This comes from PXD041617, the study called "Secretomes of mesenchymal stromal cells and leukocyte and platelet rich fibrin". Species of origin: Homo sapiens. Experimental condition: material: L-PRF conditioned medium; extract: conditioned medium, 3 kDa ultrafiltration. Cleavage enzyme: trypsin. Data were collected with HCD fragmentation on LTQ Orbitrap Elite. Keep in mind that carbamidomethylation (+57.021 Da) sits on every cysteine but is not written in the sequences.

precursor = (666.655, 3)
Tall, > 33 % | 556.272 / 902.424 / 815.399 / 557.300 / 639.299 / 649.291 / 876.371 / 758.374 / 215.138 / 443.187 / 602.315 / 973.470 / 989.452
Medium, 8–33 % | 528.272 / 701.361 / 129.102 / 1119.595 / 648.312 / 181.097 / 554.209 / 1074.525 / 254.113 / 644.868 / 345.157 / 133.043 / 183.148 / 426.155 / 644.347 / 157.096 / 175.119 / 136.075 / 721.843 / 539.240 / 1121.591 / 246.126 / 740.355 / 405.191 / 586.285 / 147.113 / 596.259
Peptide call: PSSGNIPSSPTASGGGSPTSPR [high, 99%]
Mods: none
Formula: C81H132N26O33
Calculated monoisotopic mass: 1996.9450 Da
Matched intensity: 54%
Source protein: Bridging integrator 2 (BIN2, Q9UBW5)
Stretches of unproven order: P1-N5, P7-S8, P18-P21
Peak assignments: a2 157.096, y1 175.119, b3-H2O 254.113, b5-NH3 426.155, b5 443.187, a6 528.272, b6-NH3 539.240, b6 556.272, y5 557.300, y13++ 586.285, y6 644.347, y7 701.361, y16++ 721.843, b8 740.355, y8 758.374, y9 815.399, y10 902.424, y11 973.470, y12 1074.525